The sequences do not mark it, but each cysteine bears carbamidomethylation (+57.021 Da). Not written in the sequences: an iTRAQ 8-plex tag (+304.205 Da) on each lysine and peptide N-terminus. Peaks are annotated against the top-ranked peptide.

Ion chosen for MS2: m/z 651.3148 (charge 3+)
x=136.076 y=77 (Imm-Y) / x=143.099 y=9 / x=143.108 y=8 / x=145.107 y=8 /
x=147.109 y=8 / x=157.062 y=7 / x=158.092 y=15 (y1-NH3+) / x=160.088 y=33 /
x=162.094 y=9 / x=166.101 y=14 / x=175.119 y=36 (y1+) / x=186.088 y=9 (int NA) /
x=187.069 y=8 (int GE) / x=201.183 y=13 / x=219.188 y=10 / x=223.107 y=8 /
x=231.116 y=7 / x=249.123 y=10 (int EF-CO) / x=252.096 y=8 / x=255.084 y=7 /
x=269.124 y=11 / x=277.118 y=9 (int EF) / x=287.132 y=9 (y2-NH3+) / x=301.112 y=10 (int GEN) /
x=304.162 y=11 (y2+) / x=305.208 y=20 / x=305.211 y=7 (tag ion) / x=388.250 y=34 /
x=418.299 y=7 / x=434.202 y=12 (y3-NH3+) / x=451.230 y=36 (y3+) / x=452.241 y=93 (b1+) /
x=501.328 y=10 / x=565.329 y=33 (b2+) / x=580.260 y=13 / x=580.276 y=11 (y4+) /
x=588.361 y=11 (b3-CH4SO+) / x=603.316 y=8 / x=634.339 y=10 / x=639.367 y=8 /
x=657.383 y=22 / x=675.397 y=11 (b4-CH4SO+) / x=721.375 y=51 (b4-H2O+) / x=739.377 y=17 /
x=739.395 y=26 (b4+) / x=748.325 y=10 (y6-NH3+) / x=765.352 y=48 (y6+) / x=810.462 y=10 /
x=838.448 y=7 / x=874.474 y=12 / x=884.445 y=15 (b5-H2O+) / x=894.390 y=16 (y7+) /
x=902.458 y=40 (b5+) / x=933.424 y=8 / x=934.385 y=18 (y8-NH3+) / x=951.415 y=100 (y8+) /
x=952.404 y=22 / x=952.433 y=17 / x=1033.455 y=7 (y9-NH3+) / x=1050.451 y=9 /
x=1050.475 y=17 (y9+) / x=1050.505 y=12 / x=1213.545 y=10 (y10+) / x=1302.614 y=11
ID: M[Oxidation]ISSYVGENAEFER (confidence 99%)
Modified residues: oxidation on M1
Molecular formula: C77[13C]7H130N21[15N]O29S
Precursor error: -3.8 ppm
Share of listed intensity explained: 65%
Cleavages seen: 11 of 13
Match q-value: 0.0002
Protein: Succinyl-CoA:3-ketoacid coenzyme A transferase 1, mitochondrial (Oxct1, Q9D0K2)
Observed mass: 1950.923 Da
Residues whose order the peaks leave open: N9-A10

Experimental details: The sample analysed here came from Mus musculus. Conditions of this sample: material: cultured fibroblast cells; time: 24 h treatment; medium: DMEM with 10% fetal bovine serum; mixed in run: normal NIH-3T3 and Ras-transformed NIH-3T3 cells treated with vehicle (DMSO), geldanamycin, PU-H71 or pochoxime A. The digesting enzyme was trypsin. The data come from TripleTOF 5600.